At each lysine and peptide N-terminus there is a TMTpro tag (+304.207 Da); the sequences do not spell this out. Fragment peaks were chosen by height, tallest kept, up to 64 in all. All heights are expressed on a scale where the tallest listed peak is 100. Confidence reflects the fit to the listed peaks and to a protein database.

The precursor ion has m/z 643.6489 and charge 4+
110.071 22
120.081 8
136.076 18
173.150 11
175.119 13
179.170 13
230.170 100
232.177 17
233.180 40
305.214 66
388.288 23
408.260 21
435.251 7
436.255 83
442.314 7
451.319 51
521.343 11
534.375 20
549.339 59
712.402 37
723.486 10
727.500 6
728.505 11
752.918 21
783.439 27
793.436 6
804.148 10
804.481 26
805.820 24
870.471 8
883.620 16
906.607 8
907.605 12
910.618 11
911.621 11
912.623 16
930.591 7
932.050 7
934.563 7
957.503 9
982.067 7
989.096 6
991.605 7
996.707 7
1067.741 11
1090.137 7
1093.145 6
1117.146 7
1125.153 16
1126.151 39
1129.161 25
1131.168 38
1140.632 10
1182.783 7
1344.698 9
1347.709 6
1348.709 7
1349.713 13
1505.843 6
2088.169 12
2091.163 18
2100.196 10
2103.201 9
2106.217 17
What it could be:
1. MIYASSKDAIKK (very strong, 99%)
Modified residues: only the fixed ones
Elemental formula: C92[13C]28H203N19[15N]8O30S
Error: +2.1 ppm
Bonds covered: 10 of 11
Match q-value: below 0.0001
Assigned peaks:
m/z 451.319: y1+
m/z 883.620: y2+
m/z 442.314: y2++
m/z 996.707: y3+
m/z 1067.741: y4+
m/z 534.375: y4++
m/z 930.591: y9++
m/z 436.255: b1+
m/z 549.339: b2+
m/z 712.402: b3+
m/z 783.439: b4+
m/z 870.471: b5+
m/z 957.503: b6+
m/z 752.918: b8++
m/z 408.260: a1+
m/z 521.343: a2+
m/z 136.076: imm. Y
m/z 305.214: tag ion

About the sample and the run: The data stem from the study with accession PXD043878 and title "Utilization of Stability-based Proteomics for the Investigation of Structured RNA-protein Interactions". Species sampled: Homo sapiens. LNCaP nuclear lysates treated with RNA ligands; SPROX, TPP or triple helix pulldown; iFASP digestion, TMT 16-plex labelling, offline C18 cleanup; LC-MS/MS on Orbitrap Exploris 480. Sample conditions: strain: LNCaP; material: nuclear lysate. Digestion enzyme: trypsin. Run on Orbitrap Exploris 480, fragmented with HCD.